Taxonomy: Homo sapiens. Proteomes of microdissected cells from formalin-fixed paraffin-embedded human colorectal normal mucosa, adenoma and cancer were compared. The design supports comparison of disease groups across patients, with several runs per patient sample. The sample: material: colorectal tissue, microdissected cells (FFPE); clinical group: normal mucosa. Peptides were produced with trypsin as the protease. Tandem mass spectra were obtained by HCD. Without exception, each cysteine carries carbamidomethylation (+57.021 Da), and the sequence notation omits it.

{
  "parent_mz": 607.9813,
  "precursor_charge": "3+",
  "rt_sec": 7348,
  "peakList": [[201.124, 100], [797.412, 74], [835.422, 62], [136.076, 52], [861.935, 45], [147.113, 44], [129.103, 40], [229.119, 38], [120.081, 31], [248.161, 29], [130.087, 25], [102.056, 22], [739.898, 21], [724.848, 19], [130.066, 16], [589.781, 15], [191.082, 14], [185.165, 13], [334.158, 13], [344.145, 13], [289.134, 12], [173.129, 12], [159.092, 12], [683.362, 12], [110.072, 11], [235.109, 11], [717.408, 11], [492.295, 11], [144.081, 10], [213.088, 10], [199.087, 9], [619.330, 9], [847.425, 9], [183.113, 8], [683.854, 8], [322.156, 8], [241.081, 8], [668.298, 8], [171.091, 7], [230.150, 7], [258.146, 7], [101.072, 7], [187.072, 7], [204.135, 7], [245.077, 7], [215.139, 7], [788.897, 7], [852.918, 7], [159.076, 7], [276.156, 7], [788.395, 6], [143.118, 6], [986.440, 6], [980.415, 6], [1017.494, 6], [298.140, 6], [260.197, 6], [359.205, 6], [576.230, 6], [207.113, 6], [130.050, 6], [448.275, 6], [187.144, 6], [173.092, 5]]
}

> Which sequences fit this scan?
1) VEDLQFRVEEESITK	0.99

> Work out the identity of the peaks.
101.07  imm(Q)
102.06  imm(E)
120.08  imm(F)
129.10  y1-H2O
130.09  y1-NH3
147.11  y1
187.14  int. IT-CO
201.12  a2
215.14  int. IT
229.12  b2
230.15  y2-H2O
245.08  int. ED
248.16  y2
344.15  b3
448.28  y4
619.33  y10++
683.36  y11++
739.90  y12++
788.90  y13-NH3++
797.41  y13++
861.94  y14++

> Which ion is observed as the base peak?
mz=201.124; ion=a2; description=the first 2 residues (VE), charge 1+, minus CO

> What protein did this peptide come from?
CAP-Gly domain-containing linker protein 1 (CLIP1, P30622), residues 438 to 452; it is shared, with other genes numbering 1.

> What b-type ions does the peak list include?
b2 and b3.

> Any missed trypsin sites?
1, located after R7.